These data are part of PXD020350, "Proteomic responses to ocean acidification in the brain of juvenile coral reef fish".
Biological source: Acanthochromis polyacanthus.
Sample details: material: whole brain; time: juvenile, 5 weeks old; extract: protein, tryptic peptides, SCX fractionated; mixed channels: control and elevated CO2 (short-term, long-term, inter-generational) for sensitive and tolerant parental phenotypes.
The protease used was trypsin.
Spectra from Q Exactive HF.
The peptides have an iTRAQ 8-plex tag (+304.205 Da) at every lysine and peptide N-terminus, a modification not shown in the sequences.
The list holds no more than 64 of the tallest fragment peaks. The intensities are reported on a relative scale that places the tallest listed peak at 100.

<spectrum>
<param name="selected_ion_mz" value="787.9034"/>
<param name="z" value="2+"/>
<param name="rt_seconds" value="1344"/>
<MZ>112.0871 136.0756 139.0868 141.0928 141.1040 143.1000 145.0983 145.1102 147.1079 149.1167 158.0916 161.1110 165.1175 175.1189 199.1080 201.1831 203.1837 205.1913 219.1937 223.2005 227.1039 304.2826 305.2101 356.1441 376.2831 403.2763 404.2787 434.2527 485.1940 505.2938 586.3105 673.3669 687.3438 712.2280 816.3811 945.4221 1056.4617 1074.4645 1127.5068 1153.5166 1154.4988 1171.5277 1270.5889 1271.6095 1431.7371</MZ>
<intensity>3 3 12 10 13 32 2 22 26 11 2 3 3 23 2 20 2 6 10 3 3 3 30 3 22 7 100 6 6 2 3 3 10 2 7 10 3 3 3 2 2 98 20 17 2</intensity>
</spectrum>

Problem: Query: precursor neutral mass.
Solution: In daltons, 1573.792, from (m/z − 1.00728) × 2.

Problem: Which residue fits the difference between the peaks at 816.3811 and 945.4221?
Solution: The gap comes to 129.0410. The residue that fits is glutamate (E), residue mass 129.0426.

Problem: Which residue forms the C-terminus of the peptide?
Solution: R (arginine).

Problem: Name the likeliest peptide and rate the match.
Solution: VPEEETFTYR
Confidence in the match: secure, 99%

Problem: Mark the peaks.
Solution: 175.1189 y1; 687.3438 y5; 816.3811 y6; 945.4221 y7; 1074.4645 y8; 1171.5277 y9; 404.2787 b1; 158.0916 y1-NH3; 1056.4617 y8-H2O; 1153.5166 y9-H2O; 1154.4988 y9-NH3; 376.2831 a1; 356.1441 internal-PEE; 112.0871 Imm-R-NH3; 136.0756 Imm-Y; 305.2101 cleaved tag

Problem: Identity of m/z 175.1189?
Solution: m/z 175.1189 is assigned as y1, that is, the last residue (R), charge 1+.